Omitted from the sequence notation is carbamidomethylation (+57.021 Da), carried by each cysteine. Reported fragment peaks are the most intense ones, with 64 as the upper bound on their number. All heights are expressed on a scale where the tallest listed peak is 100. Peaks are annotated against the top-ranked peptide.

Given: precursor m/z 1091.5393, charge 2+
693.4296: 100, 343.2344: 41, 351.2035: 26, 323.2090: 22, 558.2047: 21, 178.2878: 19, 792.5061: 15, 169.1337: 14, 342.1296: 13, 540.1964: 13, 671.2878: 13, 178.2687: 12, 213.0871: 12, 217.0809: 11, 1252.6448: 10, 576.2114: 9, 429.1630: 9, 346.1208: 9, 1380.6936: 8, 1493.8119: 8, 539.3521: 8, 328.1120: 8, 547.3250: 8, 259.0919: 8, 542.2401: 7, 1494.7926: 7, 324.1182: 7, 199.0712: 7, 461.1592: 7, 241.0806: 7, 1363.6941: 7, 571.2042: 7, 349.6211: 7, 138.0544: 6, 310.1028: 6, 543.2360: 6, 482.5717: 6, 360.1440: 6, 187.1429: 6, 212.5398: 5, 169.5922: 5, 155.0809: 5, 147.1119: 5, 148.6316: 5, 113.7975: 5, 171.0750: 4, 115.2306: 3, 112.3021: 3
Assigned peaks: 147.1119 [y1 +K] | 343.2344 [y3 +PV] | 539.3521 [y5 +PV] | 693.4296 [y7 +PG] | 792.5061 [y8 +V] | 1252.6448 [y12] | 1380.6936 [y13 +Q] | 1493.8119 [y14 +I] | 217.0809 [b2 +ES] | 346.1208 [b3 +E] | 576.2114 [b5 +ET] | 1363.6941 [y13-17] | 199.0712 [b2-18] | 328.1120 [b3-18] | 558.2047 [b5-18] | 671.2878 [b6-18] | 155.0809 [int(PG)] | 241.0806 [int(EE-18)] | 259.0919 [int(EE)] | 351.2035 [int(VPGP)] | 547.3250 [int(PGPVPV)]
ID: ESEETIIQTDEDVPGPVPVK, 99%
Modifications: none; Monoisotopic mass: 2181.0689 Da; Explained intensity: 60%; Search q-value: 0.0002; Order not shown by the fragments: E1-S2, E4-T5, T9-D12, P14-G15, P16-V17, P18-V19

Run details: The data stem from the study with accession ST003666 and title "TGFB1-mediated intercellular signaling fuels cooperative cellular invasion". The sample was prepared from Homo sapiens. The sample: material: conditioned medium; strain: follower subpopulation. The digestion used trypsin. Acquired on Thermo Orbitrap Fusion Lumos Tribrid with HCD.